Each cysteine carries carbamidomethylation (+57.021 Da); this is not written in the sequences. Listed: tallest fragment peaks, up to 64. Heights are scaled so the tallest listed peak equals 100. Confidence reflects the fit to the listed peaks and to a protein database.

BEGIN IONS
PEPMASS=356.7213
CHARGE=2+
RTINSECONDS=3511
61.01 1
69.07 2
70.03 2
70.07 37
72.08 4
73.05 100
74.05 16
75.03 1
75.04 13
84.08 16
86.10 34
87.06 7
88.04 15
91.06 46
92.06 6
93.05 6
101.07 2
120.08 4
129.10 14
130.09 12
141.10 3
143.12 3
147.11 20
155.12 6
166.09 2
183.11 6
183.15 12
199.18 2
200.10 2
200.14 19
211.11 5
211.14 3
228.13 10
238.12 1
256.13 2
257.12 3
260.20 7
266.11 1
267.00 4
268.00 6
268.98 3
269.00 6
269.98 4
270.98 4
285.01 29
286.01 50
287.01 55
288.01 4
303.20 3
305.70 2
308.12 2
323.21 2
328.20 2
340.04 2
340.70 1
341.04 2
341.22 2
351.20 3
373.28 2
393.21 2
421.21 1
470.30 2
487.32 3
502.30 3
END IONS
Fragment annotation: none
Best hit: unknown

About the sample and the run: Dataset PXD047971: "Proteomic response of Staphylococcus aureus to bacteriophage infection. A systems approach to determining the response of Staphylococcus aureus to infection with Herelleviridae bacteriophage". Origin (species): Staphylococcus aureus. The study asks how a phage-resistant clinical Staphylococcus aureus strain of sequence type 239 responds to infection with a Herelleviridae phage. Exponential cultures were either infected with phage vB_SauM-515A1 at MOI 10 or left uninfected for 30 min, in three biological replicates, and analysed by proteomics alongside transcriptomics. The protease here was trypsin. Run on Q Exactive HF.